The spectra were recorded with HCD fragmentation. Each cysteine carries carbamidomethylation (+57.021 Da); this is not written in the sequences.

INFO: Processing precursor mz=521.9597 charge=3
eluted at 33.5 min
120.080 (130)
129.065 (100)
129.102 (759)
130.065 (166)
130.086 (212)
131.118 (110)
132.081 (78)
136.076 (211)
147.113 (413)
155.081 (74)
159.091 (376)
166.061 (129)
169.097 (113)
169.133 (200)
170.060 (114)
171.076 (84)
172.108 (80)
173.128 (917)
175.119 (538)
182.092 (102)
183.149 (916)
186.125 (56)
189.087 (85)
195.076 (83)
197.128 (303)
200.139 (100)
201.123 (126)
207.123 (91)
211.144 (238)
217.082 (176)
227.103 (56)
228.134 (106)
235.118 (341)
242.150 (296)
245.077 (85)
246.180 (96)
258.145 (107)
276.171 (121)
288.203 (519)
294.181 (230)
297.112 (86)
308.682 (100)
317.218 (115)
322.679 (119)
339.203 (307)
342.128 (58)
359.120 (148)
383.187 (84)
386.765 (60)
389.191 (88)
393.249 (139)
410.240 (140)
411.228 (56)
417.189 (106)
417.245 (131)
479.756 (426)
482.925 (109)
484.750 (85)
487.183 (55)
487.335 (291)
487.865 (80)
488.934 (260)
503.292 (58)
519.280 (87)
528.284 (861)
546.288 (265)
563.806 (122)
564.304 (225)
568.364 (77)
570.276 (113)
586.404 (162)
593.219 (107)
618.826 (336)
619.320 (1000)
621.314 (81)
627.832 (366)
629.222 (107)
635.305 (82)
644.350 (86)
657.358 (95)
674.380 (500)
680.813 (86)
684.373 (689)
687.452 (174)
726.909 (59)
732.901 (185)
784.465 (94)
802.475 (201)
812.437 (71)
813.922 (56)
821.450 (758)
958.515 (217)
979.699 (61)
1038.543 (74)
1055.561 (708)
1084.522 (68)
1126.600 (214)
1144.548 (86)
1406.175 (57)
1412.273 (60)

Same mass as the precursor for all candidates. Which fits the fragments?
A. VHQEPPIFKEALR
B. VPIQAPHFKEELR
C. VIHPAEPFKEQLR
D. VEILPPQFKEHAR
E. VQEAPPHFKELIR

VPIQAPHFKEELR, choice B. Per candidate, the matched b and y ions number 3 for A, 17 for B, 3 for C, 2 for D and 4 for E.

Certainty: 99%
Identified fragments:
  120.080 imm(F)
  169.097 int(AP)
  169.133 a2
  175.119 y1
  183.149 int(PI-CO)
  197.128 b2
  207.123 int(PH-CO)
  211.144 int(PI)
  235.118 int(PH)
  242.150 int(IQ)
  258.145 int(KE)
  276.171 int(FK)
  288.203 y2
  339.203 int(PIQ)
  410.240 int(PIQA)
  411.228 y6++
  417.245 y3
  479.756 y7++
  488.934 y12+++
  519.280 y8-H2O++
  528.284 y8++
  546.288 y4
  563.806 y9++
  618.826 y10-H2O++
  619.320 y10-NH3++
  627.832 y10++
  644.350 int(PIQAPH)
  657.358 y5-NH3
  674.380 y5
  684.373 y11++
  732.901 y12++
  821.450 y6
  958.515 y7
  1038.543 y8-NH3
  1055.561 y8
  1126.600 y9